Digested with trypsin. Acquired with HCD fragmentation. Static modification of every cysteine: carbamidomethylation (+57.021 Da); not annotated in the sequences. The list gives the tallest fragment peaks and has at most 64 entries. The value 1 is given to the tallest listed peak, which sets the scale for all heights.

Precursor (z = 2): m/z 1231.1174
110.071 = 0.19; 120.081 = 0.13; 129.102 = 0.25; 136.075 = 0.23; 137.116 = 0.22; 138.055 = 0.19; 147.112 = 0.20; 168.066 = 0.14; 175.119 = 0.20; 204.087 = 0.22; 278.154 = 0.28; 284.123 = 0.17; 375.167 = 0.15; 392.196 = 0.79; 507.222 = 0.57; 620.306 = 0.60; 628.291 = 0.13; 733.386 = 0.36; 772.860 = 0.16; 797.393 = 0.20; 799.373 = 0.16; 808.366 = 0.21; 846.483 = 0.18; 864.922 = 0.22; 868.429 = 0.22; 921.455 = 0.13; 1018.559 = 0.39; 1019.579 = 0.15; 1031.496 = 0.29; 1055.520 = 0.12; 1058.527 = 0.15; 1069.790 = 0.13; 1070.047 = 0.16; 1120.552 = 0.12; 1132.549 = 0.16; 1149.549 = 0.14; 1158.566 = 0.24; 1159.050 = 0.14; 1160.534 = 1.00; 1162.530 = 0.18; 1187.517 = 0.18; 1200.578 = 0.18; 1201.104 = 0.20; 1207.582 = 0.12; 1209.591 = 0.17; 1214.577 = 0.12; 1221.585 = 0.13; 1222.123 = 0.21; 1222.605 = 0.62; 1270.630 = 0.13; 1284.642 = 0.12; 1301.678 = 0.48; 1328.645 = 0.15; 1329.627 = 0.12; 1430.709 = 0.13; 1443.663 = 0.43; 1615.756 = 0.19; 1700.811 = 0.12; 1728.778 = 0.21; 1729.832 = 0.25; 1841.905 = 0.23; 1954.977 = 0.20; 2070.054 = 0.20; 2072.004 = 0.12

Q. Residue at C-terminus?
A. K, that is, lysine.

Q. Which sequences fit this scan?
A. YSNRLYAYEPADTALLLDNMK
Estimated probability: 0.99

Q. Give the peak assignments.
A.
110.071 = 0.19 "?"; 120.081 = 0.13 "?"; 129.102 = 0.25 "y1-H2O"; 136.075 = 0.23 "immonium Y"; 137.116 = 0.22 "?"; 138.055 = 0.19 "?"; 147.112 = 0.20 "y1"; 168.066 = 0.14 "?"; 175.119 = 0.20 "?"; 204.087 = 0.22 "?"; 278.154 = 0.28 "y2"; 284.123 = 0.17 "PAD internal"; 375.167 = 0.15 "y3-NH3"; 392.196 = 0.79 "y3"; 507.222 = 0.57 "y4"; 620.306 = 0.60 "y5"; 628.291 = 0.13 "?"; 733.386 = 0.36 "y6"; 772.860 = 0.16 "b13++"; 797.393 = 0.20 "b6"; 799.373 = 0.16 "b14-H2O++"; 808.366 = 0.21 "b14++"; 846.483 = 0.18 "y7"; 864.922 = 0.22 "b15++"; 868.429 = 0.22 "b7"; 921.455 = 0.13 "b16++"; 1018.559 = 0.39 "y9"; 1019.579 = 0.15 "?"; 1031.496 = 0.29 "b8"; 1055.520 = 0.12 "?"; 1058.527 = 0.15 "?"; 1069.790 = 0.13 "?"; 1070.047 = 0.16 "?"; 1120.552 = 0.12 "?"; 1132.549 = 0.16 "?"; 1149.549 = 0.14 "b20-NH3++"; 1158.566 = 0.24 "?"; 1159.050 = 0.14 "?"; 1160.534 = 1.00 "b9"; 1162.530 = 0.18 "?"; 1187.517 = 0.18 "?"; 1200.578 = 0.18 "?"; 1201.104 = 0.20 "?"; 1207.582 = 0.12 "?"; 1209.591 = 0.17 "?"; 1214.577 = 0.12 "?"; 1221.585 = 0.13 "?"; 1222.123 = 0.21 "prec-H2O++"; 1222.605 = 0.62 "prec-NH3++"; 1270.630 = 0.13 "?"; 1284.642 = 0.12 "y12-NH3"; 1301.678 = 0.48 "y12"; 1328.645 = 0.15 "b11"; 1329.627 = 0.12 "?"; 1430.709 = 0.13 "y13"; 1443.663 = 0.43 "b12"; 1615.756 = 0.19 "b14"; 1700.811 = 0.12 "?"; 1728.778 = 0.21 "?"; 1729.832 = 0.25 "?"; 1841.905 = 0.23 "b16"; 1954.977 = 0.20 "b17"; 2070.054 = 0.20 "b18"; 2072.004 = 0.12 "?"

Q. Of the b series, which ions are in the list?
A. b6, b7, b8, b9, b11, b12, b13, b14, b15, b16, b17 and b18.

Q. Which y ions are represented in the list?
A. y1, y2, y3, y4, y5, y6, y7, y9, y12 and y13.